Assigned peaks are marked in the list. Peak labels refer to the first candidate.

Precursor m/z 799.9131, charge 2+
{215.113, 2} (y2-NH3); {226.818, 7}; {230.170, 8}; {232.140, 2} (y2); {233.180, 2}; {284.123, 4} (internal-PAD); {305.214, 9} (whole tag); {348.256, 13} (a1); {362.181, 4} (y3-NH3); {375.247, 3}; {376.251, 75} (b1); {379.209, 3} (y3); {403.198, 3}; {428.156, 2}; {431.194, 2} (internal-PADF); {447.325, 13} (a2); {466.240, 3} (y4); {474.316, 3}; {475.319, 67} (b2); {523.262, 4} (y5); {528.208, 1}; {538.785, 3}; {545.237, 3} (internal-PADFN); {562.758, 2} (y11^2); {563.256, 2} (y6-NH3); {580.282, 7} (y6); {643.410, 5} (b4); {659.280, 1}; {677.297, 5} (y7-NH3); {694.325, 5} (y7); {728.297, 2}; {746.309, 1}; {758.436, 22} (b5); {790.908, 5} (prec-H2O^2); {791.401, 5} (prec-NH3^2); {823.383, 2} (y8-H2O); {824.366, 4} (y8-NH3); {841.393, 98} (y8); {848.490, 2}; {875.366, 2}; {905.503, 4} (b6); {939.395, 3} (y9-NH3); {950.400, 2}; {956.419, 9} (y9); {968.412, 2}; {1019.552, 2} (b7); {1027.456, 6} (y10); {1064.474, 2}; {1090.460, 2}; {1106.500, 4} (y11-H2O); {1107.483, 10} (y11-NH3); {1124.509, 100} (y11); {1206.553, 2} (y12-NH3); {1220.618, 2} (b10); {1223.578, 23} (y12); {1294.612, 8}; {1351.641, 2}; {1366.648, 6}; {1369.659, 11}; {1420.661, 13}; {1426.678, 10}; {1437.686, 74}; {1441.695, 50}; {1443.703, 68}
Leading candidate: (tmtpro)-AVPADFNGGSFGR
Reliability: 0.99
Modifications: a TMTpro tag on the N-terminus | Theoretical neutral mass: 1597.8173 Da | Precursor error: -3.6 ppm | Neutral mass: 1597.812 Da | Order not shown by the fragments: G12-R13

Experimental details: Proteins were cut into peptides with trypsin. MS/MS acquired on Orbitrap Fusion Lumos.